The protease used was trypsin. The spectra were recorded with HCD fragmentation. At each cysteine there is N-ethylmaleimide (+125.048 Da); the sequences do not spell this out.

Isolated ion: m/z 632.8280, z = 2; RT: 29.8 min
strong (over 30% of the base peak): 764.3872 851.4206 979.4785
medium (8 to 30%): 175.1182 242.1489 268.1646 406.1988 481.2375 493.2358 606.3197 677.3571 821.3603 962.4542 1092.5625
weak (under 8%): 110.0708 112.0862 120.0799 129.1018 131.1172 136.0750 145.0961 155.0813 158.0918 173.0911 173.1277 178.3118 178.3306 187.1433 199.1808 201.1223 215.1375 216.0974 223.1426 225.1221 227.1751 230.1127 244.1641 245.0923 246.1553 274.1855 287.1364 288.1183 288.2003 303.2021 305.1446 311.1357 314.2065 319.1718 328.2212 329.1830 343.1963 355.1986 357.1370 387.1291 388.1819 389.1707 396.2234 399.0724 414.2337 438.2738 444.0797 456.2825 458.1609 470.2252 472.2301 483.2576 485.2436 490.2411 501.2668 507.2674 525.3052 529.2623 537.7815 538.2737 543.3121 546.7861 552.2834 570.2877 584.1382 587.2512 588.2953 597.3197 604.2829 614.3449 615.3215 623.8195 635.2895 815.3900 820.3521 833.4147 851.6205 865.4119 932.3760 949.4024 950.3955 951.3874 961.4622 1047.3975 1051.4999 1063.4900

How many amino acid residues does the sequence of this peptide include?
It contains 13 residues.

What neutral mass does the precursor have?
The neutral mass is 1263.641 Da, from (m/z − 1.00728) × 2.

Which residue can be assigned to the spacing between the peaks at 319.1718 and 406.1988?
The separation is 87.0270, consistent with serine (S) at residue mass 87.0320.

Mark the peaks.
* 112.0862 = imm. R-NH3
* 145.0961 = a(2)
* 155.0813 = b(2)-H2O
* 158.0918 = y(1)-NH3
* 173.0911 = b(2)
* 173.1277 = LS-CO internal
* 175.1182 = y(1)
* 187.1433 = TL-CO internal
* 201.1223 = LS internal
* 215.1375 = TL internal
* 216.0974 = QS internal
* 242.1489 = LQ internal
* 268.1646 = b(3)-H2O
* 319.1718 = y(3)
* 329.1830 = LQS internal
* 343.1963 = TLQ internal
* 396.2234 = b(4)-H2O
* 406.1988 = y(4)
* 414.2337 = b(4)
* 481.2375 = y(10)-H2O^2
* 483.2576 = b(5)-H2O
* 490.2411 = y(10)^2
* 493.2358 = y(5)
* 501.2668 = b(5)
* 537.7815 = y(11)-H2O^2
* 538.2737 = y(11)-NH3^2
* 546.7861 = y(11)^2
* 570.2877 = b(6)-H2O
* 588.2953 = b(6)
* 606.3197 = y(6)
* 623.8195 = p-H2O^2
* 677.3571 = y(7)
* 764.3872 = y(8)
* 833.4147 = y(9)-H2O
* 851.4206 = y(9)
* 961.4622 = y(10)-H2O
* 962.4542 = y(10)-NH3
* 979.4785 = y(10)
* 1092.5625 = y(11)

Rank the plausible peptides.
ATLQSSALSSGSR [0.99]

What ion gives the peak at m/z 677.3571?
At m/z 677.3571: y(7), corresponding to the last 7 residues (ALSSGSR), charge 1+.

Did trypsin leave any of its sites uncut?
There are none.

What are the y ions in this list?
y1, y3, y4, y5, y6, y7, y8, y9, y10 and y11.